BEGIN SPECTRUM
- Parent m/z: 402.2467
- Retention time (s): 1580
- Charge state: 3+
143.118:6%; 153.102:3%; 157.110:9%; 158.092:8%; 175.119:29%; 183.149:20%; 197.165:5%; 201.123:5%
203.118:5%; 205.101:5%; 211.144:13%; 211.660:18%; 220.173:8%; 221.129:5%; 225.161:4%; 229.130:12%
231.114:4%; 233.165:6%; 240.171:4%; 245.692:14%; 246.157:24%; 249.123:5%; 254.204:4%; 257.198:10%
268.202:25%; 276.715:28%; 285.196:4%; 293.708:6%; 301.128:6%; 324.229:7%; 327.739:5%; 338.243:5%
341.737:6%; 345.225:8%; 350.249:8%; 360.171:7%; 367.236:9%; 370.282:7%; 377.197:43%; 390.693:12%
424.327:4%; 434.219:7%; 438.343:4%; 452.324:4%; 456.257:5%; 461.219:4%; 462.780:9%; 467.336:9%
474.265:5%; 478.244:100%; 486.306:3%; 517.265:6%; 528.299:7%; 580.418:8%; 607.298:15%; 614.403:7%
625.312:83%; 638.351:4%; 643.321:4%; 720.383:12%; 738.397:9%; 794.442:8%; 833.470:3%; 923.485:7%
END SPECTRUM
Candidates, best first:
1. KKPILFTMAR (likely)
2. KKPIIFTMAR (unlikely)
Measured neutral mass: 1203.718 Da
Annotated peaks for the first candidate: y1-18 157.11; y1-17 158.09; y1 175.12; internal-PI-28 183.15; internal-PI 211.14; internal-FT-28 221.13; y2-17 229.13; y4-17(2+) 231.11; b2-17 240.17; y2 246.16; internal-FT 249.12; b2 257.20; internal-PIL 324.23; y3-17 360.17; y3 377.20; internal-KPIL 452.32; y4-17 461.22; b4 467.34; y4 478.24; b5 580.42; y5-18 607.30; y5 625.31; y6-18 720.38; y6 738.40; y7-18 833.47

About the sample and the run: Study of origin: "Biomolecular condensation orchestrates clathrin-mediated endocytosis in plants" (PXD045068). Source species: Arabidopsis thaliana. The sample: strain: PSB-D; material: cell suspension culture. Enzyme used for proteolysis: trypsin. The experiment used Q Exactive as its mass spectrometer.